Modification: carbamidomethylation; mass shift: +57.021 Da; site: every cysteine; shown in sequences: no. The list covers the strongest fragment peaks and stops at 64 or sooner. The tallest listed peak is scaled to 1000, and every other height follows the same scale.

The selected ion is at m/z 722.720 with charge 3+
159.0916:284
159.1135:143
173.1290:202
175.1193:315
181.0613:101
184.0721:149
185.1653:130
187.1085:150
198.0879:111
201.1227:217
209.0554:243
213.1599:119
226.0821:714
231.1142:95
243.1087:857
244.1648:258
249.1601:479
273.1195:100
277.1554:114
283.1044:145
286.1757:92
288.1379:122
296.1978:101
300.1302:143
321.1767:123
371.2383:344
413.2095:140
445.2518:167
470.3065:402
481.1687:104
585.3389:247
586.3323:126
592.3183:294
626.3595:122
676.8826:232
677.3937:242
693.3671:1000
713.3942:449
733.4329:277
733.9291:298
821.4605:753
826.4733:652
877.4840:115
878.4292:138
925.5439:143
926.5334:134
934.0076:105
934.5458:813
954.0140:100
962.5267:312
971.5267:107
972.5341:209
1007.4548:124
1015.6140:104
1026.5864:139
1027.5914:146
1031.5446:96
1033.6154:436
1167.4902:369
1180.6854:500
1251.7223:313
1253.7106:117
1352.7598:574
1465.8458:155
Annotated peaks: 159.09 [imm. W], 175.12 [y1], 185.17 [internal VL-CO], 213.16 [internal VL], 226.08 [b2-NH3], 243.11 [b2], 273.12 [internal GNT], 283.10 [b3-NH3], 286.18 [internal LTA], 300.13 [b3], 445.25 [y4], 592.32 [y5], 626.36 [y11++], 676.88 [y12++], 693.37 [y6], 733.43 [y13++], 733.93 [y13++ iso1], 821.46 [y7], 826.47 [y14++], 934.01 [y16++], 934.55 [y8], 954.01 [y17-NH3++], 962.53 [y17++], 1015.61 [y9-H2O], 1033.62 [y9], 1180.69 [y10], 1251.72 [y11], 1352.76 [y12], 1465.85 [y13]
Top candidate: NQGNTWLTAFVLKTFAQAR [99%]
PTMs: none; Elemental formula: C99H152N28O27; Theoretical neutral mass: 2165.1382 Da; Bond coverage: 14 of 18; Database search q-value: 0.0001

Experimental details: Biological source: Homo sapiens. Recorded for this sample: material: wound fluid; clinical group: fingertip amputation wound; treatment: silicone finger cap. The protein sample was treated with trypsin for digestion. MS instrument: Q Exactive HF.